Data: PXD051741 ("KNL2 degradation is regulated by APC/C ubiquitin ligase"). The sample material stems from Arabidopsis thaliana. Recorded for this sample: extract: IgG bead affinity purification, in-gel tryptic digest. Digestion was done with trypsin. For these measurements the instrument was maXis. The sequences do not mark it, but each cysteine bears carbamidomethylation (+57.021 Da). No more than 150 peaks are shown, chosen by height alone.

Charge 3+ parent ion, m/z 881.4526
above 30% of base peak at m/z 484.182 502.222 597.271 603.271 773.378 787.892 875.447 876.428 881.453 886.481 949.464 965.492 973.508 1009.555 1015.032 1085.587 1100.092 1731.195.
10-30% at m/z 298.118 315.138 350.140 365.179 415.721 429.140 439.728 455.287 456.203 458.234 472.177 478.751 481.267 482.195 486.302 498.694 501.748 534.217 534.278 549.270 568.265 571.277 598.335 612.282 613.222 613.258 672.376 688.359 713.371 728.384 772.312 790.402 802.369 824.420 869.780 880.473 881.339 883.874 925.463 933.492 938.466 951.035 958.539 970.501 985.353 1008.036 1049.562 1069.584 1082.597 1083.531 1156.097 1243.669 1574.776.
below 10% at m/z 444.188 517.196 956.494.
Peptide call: QWEGLVELLGSESQISGGLDFLHK
Chance of being right: 90%
PTMs: none
Error: -1.1 ppm
Explained intensity: 42%
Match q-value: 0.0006
Order not fixed by the main ion series: Q1-E3, G4-L5, E7-L9, G10-I15, G17-K24
Fragment ions:
- 886.481: y8
- 973.508: y9
- 1574.776: y15
- 787.892: y15++
- 965.492: y18++
- 1015.032: y19++
- 1100.092: y21++
- 444.188: b3
- 956.494: y9-NH3
- 478.751: y9-NH3++
- 1156.097: y22-NH3++
- 298.118: b2-NH3
- 484.182: b4-NH3
- 597.271: b5-NH3
- 938.466: b8-NH3
- 875.447: p-H2O+++
- 881.453: p+++
- 455.287: internal LVEL